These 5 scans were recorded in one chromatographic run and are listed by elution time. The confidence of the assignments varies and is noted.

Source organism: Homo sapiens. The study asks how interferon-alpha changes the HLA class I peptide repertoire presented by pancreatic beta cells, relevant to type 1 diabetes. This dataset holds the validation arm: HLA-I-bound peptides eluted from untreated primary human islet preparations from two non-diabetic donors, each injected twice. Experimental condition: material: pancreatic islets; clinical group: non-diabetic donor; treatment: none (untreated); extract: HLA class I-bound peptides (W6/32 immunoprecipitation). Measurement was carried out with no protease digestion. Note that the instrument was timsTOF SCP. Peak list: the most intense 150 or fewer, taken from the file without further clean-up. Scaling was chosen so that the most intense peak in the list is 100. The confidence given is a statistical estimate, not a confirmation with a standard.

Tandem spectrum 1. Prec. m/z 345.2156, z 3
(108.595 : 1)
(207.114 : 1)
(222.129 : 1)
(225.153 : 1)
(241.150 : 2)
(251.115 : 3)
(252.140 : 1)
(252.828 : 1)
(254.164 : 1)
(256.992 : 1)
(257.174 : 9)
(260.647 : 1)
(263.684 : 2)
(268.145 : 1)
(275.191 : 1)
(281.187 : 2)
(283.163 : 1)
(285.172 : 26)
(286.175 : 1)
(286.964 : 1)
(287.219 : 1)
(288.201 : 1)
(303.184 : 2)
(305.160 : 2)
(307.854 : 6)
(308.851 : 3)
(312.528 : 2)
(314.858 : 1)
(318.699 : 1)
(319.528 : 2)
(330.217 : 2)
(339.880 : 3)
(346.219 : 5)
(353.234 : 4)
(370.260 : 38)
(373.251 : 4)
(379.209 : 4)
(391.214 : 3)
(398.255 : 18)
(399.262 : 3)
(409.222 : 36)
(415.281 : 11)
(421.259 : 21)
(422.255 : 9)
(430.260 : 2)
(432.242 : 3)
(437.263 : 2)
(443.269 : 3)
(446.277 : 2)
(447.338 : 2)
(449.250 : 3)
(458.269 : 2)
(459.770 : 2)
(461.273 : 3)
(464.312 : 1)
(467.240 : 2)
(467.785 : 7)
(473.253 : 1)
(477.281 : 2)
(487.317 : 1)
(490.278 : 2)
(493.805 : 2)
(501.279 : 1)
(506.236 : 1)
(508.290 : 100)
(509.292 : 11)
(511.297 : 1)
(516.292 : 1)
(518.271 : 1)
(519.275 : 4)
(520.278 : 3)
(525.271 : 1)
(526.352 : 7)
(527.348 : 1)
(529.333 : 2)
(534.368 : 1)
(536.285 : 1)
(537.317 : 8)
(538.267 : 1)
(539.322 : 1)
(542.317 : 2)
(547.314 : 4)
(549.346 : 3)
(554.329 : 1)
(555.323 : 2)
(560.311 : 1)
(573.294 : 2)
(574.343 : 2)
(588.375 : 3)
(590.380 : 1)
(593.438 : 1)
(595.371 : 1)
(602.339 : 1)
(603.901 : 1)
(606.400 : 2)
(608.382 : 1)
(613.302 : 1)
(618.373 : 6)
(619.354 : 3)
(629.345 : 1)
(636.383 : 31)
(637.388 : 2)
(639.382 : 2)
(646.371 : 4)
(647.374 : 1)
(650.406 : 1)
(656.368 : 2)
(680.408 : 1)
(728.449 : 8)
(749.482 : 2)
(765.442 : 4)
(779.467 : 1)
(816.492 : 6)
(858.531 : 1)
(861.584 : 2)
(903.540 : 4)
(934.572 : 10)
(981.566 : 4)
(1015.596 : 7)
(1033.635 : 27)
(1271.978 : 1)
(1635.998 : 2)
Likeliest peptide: RQIKSFRV [0.80]
Assigned peaks:
y(4): 508.290
a(3): 370.260
y(5): 636.383
parent: 1033.635
b(2): 285.172
y(3): 421.259
b(3): 398.255
y(4) isotope: 509.292
y(3) isotope: 422.255
a(2): 257.174
b(4): 526.352
y(5)-H2O: 618.373
y(5)-NH3: 619.354
int(SFR): 391.214
b(3) isotope: 399.262
y(7)-H2O++: 430.260
y(6): 749.482
y(5) isotope: 637.388
y(4)-H2O: 490.278
b(4)++: 263.684
y(5)++: 318.699
b(2)-NH3: 268.145
b(4) isotope: 527.348
b(2) isotope: 286.175
b(5)-H2O: 595.371

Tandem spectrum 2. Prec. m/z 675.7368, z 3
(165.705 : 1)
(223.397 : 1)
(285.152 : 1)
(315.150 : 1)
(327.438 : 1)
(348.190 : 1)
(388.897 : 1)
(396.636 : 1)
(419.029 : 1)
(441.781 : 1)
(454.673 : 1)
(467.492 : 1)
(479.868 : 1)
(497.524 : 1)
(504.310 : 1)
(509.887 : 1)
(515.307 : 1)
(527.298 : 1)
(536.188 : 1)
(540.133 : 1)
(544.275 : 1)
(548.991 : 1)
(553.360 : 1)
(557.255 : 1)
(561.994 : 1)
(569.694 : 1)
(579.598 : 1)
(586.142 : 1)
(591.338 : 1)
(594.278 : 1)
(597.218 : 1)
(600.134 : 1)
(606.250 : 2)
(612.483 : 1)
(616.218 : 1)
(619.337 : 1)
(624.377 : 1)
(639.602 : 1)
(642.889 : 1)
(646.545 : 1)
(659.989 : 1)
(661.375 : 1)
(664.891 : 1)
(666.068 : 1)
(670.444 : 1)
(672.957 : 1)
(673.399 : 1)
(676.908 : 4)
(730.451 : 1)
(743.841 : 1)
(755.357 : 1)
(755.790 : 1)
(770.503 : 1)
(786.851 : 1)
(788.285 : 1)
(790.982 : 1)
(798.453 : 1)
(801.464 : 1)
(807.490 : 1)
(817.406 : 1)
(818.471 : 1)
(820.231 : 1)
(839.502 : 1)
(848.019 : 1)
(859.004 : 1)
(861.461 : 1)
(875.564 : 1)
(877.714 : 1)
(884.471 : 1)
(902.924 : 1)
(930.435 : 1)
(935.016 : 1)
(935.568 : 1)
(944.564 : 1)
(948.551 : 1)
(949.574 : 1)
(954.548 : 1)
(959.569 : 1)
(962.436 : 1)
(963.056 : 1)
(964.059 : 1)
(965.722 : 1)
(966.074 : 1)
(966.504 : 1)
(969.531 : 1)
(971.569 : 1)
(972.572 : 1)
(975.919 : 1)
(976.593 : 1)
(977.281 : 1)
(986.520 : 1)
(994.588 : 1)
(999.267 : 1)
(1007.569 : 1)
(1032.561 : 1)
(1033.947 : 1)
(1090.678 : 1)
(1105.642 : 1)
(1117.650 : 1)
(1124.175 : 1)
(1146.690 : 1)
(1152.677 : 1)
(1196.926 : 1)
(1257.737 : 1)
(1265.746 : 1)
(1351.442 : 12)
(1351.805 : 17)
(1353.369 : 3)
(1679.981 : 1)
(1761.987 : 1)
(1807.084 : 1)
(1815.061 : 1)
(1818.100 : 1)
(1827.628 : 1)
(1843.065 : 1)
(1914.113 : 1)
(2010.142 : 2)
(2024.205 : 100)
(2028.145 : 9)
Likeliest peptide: no confident match

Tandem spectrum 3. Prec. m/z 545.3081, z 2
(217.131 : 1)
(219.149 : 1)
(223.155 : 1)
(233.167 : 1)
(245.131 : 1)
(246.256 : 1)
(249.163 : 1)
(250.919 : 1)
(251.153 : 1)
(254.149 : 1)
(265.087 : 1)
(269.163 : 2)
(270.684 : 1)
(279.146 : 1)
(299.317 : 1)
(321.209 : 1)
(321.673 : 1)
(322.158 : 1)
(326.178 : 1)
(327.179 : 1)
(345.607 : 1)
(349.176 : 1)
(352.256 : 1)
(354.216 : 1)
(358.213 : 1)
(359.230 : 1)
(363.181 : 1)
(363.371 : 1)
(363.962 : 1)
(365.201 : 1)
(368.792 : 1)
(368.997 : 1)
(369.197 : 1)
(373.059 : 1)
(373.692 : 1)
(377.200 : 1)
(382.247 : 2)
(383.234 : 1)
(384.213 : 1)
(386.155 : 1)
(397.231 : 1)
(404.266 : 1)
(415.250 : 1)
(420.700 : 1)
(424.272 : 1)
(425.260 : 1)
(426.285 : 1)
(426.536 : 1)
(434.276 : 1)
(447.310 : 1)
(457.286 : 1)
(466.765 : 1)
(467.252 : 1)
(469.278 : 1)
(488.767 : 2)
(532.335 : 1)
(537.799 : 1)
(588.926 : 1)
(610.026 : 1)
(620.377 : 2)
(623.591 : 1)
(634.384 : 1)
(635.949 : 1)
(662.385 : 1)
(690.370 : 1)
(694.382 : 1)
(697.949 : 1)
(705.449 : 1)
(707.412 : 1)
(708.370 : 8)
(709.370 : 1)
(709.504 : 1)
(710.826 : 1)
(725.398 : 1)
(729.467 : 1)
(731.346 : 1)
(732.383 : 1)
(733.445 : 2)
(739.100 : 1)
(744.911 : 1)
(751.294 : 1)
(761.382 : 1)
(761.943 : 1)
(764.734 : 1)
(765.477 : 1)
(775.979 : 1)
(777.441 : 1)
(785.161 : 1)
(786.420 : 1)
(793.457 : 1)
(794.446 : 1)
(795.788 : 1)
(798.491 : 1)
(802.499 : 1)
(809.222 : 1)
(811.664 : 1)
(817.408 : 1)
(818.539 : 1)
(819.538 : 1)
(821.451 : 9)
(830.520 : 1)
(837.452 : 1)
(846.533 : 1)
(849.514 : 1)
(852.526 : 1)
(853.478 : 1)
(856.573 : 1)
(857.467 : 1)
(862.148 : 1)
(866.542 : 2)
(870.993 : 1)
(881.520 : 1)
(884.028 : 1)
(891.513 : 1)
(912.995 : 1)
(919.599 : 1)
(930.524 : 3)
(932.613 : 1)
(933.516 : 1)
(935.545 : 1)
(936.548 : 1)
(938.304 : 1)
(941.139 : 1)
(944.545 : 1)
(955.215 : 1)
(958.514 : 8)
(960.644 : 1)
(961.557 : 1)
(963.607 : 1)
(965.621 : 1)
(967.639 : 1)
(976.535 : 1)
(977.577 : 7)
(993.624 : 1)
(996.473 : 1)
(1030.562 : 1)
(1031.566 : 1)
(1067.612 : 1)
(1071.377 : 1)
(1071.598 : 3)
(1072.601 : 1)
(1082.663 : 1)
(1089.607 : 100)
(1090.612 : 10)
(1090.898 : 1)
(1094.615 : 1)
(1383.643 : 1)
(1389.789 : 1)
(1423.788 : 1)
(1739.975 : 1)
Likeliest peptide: none found

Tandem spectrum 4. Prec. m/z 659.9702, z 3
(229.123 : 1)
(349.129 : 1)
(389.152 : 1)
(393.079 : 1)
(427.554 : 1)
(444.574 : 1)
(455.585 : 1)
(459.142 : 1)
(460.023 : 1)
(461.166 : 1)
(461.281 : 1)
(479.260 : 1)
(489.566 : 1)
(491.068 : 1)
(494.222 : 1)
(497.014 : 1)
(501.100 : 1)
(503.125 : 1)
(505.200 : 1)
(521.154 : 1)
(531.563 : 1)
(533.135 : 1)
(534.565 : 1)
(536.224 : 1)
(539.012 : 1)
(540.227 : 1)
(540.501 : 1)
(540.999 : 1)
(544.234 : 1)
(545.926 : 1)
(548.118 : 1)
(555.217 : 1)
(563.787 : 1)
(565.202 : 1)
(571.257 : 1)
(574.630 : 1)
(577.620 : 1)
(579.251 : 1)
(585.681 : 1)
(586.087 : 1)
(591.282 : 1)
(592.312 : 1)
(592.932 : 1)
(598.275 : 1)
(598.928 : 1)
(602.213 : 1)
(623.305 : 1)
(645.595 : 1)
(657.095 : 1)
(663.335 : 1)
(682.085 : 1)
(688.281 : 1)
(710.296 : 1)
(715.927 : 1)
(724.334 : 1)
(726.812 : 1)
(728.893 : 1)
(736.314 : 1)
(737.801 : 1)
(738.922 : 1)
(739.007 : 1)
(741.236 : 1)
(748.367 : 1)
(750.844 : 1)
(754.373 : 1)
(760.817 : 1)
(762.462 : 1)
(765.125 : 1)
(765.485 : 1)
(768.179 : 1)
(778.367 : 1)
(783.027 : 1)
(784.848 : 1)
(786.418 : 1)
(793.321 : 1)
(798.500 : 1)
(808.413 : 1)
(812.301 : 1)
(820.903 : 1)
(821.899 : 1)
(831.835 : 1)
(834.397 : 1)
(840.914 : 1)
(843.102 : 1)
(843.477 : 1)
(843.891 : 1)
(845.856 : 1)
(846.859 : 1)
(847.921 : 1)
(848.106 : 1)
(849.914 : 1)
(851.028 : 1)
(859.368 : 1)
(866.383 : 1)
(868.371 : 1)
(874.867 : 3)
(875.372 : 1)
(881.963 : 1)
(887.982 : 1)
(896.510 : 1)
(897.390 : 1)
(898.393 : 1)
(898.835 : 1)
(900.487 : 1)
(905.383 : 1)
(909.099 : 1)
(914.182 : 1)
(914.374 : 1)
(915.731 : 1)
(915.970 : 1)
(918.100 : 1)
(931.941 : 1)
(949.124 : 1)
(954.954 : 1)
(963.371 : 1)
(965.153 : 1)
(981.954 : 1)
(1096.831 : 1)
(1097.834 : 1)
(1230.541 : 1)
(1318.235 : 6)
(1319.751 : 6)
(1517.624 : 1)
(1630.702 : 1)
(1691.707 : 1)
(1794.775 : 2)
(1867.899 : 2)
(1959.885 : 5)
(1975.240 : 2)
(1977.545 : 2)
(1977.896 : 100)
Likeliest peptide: not identified

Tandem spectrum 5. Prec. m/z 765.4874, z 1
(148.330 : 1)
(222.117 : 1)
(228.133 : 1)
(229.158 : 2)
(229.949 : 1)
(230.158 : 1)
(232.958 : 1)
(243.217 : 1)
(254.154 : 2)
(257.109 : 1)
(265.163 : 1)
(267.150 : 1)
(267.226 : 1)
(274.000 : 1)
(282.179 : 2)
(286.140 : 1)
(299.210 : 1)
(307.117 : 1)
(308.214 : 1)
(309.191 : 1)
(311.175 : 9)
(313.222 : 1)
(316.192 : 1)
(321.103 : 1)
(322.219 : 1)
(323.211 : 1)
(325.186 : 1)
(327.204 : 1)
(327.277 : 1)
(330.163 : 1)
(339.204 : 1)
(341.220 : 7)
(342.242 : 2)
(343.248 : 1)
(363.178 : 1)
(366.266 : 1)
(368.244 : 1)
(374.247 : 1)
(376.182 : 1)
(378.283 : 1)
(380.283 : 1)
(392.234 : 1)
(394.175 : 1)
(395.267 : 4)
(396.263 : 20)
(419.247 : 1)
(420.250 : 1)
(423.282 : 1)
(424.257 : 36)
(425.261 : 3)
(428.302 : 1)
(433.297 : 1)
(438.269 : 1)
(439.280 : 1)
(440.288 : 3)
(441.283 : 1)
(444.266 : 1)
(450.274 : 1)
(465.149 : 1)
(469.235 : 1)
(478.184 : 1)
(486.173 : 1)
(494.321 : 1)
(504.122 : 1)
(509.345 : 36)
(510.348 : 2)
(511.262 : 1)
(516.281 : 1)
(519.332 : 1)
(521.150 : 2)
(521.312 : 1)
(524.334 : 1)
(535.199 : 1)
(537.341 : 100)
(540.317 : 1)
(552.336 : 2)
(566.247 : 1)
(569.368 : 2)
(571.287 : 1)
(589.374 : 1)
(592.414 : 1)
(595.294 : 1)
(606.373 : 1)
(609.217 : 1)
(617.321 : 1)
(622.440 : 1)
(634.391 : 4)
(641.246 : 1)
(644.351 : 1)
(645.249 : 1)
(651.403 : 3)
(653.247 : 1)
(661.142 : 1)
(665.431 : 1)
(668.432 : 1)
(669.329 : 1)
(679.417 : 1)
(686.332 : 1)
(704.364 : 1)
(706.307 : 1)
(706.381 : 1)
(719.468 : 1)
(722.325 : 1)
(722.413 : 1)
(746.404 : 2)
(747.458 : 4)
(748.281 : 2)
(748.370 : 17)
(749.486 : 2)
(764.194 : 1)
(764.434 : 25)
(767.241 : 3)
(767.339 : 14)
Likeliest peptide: PVGGLLPL [0.95]
Theoretical neutral mass: 764.4796 Da
Precursor error: +0.7 ppm
Bonds covered: 7 of 7
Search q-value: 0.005
Assigned peaks:
b(6): 537.341
b(5): 424.257
a(6): 509.345
a(5): 396.263
b(4): 311.175
int(GGLL): 341.220
b(7): 634.391
b(5) isotope: 425.261
y(6): 569.368
y(3): 342.242
a(6) isotope: 510.348
b(3): 254.154
y(2): 229.158
int(GGL): 228.133
b(6)-H2O: 519.332
y(3) isotope: 343.248
y(7): 668.432
int(VGGL): 327.204
y(2) isotope: 230.158